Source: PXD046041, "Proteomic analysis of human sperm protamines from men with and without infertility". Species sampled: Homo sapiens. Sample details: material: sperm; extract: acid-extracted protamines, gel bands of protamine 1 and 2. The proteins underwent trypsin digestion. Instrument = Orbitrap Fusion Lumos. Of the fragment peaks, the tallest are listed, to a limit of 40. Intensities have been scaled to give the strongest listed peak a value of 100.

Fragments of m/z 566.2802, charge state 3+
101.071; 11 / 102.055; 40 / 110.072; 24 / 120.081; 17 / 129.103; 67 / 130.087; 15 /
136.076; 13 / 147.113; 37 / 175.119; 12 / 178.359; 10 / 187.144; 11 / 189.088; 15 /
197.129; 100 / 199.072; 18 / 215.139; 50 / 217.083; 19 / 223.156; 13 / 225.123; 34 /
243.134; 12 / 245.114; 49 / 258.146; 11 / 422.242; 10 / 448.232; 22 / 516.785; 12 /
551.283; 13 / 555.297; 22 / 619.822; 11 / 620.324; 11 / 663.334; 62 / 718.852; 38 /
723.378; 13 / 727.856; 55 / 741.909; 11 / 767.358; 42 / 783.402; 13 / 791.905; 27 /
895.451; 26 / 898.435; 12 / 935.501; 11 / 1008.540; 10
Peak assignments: 147.113 y1 | 422.242 y3 | 551.283 y4 | 767.358 y6 | 895.451 y7 | 448.232 y7^2+ | 1008.540 y8 | 555.297 y9^2+ | 619.822 y10^2+ | 663.334 y11^2+ | 727.856 y12^2+ | 243.134 b2 | 129.103 y1-H2O | 130.087 y1-NH3 | 258.146 y2-NH3 | 718.852 y12-H2O^2+ | 225.123 b2-H2O | 102.055 a1 | 215.139 a2 | 189.088 ES-CO internal | 199.072 ES-H2O internal | 217.083 ES internal | 101.071 immonium Q | 120.081 immonium F | 620.324 y10^2+ isotope
Best hit: ELESETLKSEEFQK
P(correct): 0.99
Lower-ranked matches: none close
PTMs: none
Formula: C73H117N17O29
Error: -0.9 ppm
Intensity explained: 67%
Source protein: Prostatic acid phosphatase (ACP3, P15309)
Location: 166-179
Peptide ends: one end was not made by the enzyme
Order not fixed by the main ion series: E1-L2, S9-E10, F12-Q13